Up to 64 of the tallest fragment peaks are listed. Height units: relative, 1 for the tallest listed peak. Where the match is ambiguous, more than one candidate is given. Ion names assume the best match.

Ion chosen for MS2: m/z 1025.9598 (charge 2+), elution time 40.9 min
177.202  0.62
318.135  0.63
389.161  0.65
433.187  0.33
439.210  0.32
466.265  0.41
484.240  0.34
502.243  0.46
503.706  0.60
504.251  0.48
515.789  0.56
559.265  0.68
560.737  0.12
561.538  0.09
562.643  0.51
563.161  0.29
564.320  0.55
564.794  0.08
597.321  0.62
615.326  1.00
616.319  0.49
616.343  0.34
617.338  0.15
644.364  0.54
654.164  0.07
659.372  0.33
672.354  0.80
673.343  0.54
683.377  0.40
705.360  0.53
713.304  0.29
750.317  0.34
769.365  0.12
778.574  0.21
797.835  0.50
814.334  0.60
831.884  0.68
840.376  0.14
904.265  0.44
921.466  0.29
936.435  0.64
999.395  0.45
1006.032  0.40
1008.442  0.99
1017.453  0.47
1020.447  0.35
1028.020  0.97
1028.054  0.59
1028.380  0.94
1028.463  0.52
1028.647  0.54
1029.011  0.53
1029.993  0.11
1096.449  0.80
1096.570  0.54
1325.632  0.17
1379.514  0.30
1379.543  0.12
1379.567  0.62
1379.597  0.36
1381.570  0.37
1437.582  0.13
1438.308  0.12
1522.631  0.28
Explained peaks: y8 at 999.40; y9 at 1096.45; y12 at 1379.57; y15++ at 831.88; b3 at 318.14; b4 at 389.16; b5 at 502.24; b6 at 615.33; b7 at 672.35; b13 at 1325.63; b5-H2O at 484.24; b6-H2O at 597.32; p-NH3++ at 1017.45
Sequences that fit:
1. STEALLGPADPWSSSQHMH (0.70)

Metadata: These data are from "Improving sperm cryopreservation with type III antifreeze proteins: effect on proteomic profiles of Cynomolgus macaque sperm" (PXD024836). Enzyme used for proteolysis: trypsin. Data acquired on timsTOF Pro.